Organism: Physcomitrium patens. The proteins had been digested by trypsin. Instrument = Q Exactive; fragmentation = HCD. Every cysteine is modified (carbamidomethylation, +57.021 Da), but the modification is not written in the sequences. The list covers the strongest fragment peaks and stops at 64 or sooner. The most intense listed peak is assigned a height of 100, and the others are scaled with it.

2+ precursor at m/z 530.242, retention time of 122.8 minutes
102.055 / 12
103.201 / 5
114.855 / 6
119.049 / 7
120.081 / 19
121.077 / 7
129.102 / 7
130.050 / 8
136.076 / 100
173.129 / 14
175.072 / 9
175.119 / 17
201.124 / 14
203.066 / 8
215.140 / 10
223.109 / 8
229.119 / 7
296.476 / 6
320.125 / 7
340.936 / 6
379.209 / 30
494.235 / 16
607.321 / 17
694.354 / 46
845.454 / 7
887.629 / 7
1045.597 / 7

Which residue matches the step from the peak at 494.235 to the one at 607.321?
The step is 113.086; leucine or isoleucine (L/I) has residue mass 113.084 and matches it.

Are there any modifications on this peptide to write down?
Modifications to report: none.

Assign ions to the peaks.
175.119: y1 +R | 379.209: y3 +FG | 494.235: y4 +D | 607.321: y5 +L | 694.354: y6 +S | 203.066: b2 +DS | 175.072: a2 | 173.129: int. SL-CO | 201.124: int. SL | 229.119: int. LD | 320.125: int. DFG | 120.081: F immonium | 136.076: Y immonium

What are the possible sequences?
DSYSLDFGR (99%)